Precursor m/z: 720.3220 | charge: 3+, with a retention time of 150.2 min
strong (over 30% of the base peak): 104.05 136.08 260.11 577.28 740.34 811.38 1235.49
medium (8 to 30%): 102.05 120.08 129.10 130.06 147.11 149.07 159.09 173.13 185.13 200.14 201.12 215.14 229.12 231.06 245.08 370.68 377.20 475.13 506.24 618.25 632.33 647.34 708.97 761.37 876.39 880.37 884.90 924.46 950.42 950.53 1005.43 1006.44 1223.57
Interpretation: KMQMLEDEDDLAYAETEK, probability 0.99
PTMs: none
Monoisotopic mass: 2157.9446 Da
Error: -0.2 ppm
Matched intensity: 76%
Bonds covered: 11 of 17
Protein match: Cytoplasmic dynein 1 heavy chain 1 (DYNC1H1, Q14204)
Position in protein: 4345-4362
Taxon: Homo sapiens
Measured neutral mass: 2157.944 Da
Residues the ladder does not order: K1-L5, T16-E17
Peak assignments:
  102.05 imm. E
  104.05 imm. M
  129.10 y(1)-H2O+
  136.08 imm. Y
  147.11 y(1)+
  185.13 int(LA)
  201.12 int(DL-CO)
  229.12 int(DL)
  231.06 int(DD)
  245.08 int(ED)
  260.11 int(MQ)
  370.68 y(6)++
  377.20 y(3)+
  475.13 int(DEDD)
  506.24 y(4)+
  577.28 y(5)+
  618.25 b(10)++
  632.33 b(5)+
  740.34 y(6)+
  761.37 b(6)+
  811.38 y(7)+
  876.39 b(7)+
  924.46 y(8)+
  1005.43 b(8)+
  1006.44 b(8)+ isotope
  1235.49 b(10)+

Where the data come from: Sample from Homo sapiens. Precursor fragmentation: HCD.